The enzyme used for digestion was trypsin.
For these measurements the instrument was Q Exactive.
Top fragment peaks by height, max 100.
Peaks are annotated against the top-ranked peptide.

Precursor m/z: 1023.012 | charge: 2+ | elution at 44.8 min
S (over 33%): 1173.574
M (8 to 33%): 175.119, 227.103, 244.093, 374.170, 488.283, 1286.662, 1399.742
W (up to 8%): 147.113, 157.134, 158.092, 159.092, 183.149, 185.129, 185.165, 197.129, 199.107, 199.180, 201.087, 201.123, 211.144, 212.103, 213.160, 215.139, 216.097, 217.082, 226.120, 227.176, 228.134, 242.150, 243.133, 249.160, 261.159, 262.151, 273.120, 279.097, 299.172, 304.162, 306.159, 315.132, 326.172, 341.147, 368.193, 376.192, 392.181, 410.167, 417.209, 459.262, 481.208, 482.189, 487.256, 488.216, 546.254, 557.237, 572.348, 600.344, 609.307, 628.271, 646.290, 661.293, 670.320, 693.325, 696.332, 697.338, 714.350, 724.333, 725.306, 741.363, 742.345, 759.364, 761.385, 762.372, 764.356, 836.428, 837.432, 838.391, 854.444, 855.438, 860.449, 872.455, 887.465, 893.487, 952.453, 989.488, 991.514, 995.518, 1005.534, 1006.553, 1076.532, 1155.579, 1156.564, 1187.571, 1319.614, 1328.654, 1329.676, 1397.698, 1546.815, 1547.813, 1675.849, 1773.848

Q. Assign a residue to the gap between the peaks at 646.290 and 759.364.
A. Between the peaks lies a gap of 113.074, matching leucine or isoleucine (L/I), for which the residue mass is 113.084.

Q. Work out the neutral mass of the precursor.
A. A neutral mass of 2044.009 Da follows from (m/z − 1.00728) × 2.

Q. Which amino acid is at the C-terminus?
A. Arginine, R.

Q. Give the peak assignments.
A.
y(1) 175.119
y(2) 304.162
y(4) 488.283
y(7) 761.385
y(8) 860.449
y(9) 989.488
y(10) 1076.532
y(11) 1173.574
y(12) 1286.662
y(13) 1399.742
y(14) 1546.815
y(15) 1675.849
b(3) 273.120
b(6) 646.290
b(7) 759.364
b(8) 872.455
y(1)-NH3 158.092
y(11)-H2O 1155.579
b(5)-H2O 481.208
b(5)-NH3 482.189
b(6)-H2O 628.271
b(7)-H2O 741.363
b(7)-NH3 742.345
b(8)-H2O 854.444
int AI-CO 157.134
int LP-CO 183.149
int AI 185.129
int PE-CO 199.107
int LL-CO 199.180
int LP 211.144
int NP 212.103
int IE-CO 215.139
int SE 217.082
int PE 227.103
int LL 227.176
int IE 243.133
int FL 261.159
int NPE 341.147
int PEF 374.170
int PEFL 487.256
int NPEF 488.216
int PEFLL 600.344
y(14)+i 1547.813

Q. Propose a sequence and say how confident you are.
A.
1. ASNPEFLLPSEVSADAIER (high, 99%)

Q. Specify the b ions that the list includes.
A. b3, b6, b7 and b8.